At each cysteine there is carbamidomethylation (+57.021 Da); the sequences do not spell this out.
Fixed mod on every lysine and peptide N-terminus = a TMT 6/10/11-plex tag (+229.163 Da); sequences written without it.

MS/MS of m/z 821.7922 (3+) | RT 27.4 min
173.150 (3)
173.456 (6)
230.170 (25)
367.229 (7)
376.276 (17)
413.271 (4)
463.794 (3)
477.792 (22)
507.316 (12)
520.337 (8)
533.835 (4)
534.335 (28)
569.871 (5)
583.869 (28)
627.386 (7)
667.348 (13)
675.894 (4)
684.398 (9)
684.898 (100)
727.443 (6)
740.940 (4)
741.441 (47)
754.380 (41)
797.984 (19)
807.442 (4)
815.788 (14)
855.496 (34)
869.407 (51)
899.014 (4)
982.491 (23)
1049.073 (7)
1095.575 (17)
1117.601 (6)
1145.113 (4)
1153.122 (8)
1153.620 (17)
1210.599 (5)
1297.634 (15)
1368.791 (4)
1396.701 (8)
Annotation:
m/z 376.276: y1 +K
m/z 507.316: y2 +M
m/z 667.348: y3 +C
m/z 754.380: y4 +S
m/z 869.407: y5 +D
m/z 982.491: y6 +I
m/z 1095.575: y7 +L
m/z 1210.599: y8 +D
m/z 1297.634: y9 +S
m/z 1396.701: y10 +V
m/z 1049.073: y14++
m/z 367.229: b1 +H
m/z 413.271: b3++ +TK
m/z 477.792: b4++ +E
m/z 534.335: b5++ +I
m/z 583.869: b6++ +V
m/z 627.386: b7++ +S
m/z 1368.791: b8 +D
m/z 684.898: b8++
m/z 741.441: b9++ +L
m/z 797.984: b10++ +I
m/z 855.496: b11++ +D
m/z 899.014: b12++ +S
m/z 675.894: b8-H2O++
m/z 815.788: precursor-H2O+++
m/z 230.170: intact tag
Assignment: HTKEIVSDLIDSCMK
Confidence in the match: very high, 99%
Alternative assignments: none in contention
Modified residues: only the fixed ones; Formula: C98[13C]12H186N23[15N]3O32S2; Precursor mass error: +2.7 ppm; Bond coverage: 13 of 14; Taxon: Homo sapiens; Precursor neutral mass: 2462.355 Da; Order taken from the database: T2-K3

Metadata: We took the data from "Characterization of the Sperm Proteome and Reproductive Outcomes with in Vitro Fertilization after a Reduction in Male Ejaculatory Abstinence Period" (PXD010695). Origin (species): Homo sapiens. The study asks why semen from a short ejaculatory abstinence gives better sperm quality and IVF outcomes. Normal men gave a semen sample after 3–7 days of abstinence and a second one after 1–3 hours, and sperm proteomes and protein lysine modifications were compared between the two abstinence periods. Conditions of this sample: material: sperm from semen; clinical group: normal. The peptides come from proteins digested with trypsin. Data were collected with HCD fragmentation on Orbitrap Fusion.